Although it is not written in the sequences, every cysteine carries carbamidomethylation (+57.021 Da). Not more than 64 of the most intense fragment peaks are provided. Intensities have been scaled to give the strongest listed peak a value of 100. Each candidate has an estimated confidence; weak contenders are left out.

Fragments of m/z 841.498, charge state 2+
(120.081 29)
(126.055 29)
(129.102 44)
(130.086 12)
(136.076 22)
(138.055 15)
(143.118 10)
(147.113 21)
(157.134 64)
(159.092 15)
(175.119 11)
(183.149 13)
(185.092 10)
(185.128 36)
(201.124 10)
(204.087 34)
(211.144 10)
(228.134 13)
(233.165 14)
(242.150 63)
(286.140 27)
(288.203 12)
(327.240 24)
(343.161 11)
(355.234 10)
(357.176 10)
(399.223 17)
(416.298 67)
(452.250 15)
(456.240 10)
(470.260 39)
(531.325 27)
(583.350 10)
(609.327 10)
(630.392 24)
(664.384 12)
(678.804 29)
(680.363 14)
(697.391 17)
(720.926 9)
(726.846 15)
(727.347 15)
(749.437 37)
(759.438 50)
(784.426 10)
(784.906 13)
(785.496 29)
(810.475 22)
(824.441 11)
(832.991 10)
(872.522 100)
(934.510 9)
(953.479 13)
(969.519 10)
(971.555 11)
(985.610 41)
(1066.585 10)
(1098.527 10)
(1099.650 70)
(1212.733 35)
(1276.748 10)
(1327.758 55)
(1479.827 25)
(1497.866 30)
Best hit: AIGLDLNIIEVDLRK
Confidence: very strong
Other candidates: none in contention
Chemical formula: C75H132N20O23
Calculated mass: 1680.9774 Da
Matched intensity: 68%
Bonds covered: 12 of 14
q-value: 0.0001
Measured neutral mass: 1680.981 Da
Stretches of unproven order: A1-I2, L13-R14
Explained peaks:
  147.113 y1
  416.298 y3
  531.325 y4
  630.392 y5
  759.438 y6
  872.522 y7
  985.610 y8
  1099.650 y9
  1212.733 y10
  1327.758 y11
  664.384 y11(2+)
  720.926 y12(2+)
  1497.866 y13
  749.437 y13(2+)
  185.128 b2
  242.150 b3
  355.234 b4
  470.260 b5
  583.350 b6
  697.391 b7
  810.475 b8
  129.102 y1-H2O
  130.086 y1-NH3
  452.250 b5-H2O
  680.363 b7-NH3
  157.134 a2
  327.240 a4
  832.991 p-NH3(2+)
  228.134 LN internal
  286.140 GLD internal
  343.161 DLN internal
  399.223 IGLD internal

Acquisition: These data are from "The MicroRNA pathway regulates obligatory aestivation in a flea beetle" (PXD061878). Taxon: Psylliodes chrysocephalus. Sample conditions: material: whole body, adult females (pool of 4). enzyme=trypsin. Peptides were fragmented with HCD and the spectra were recorded on Q Exactive.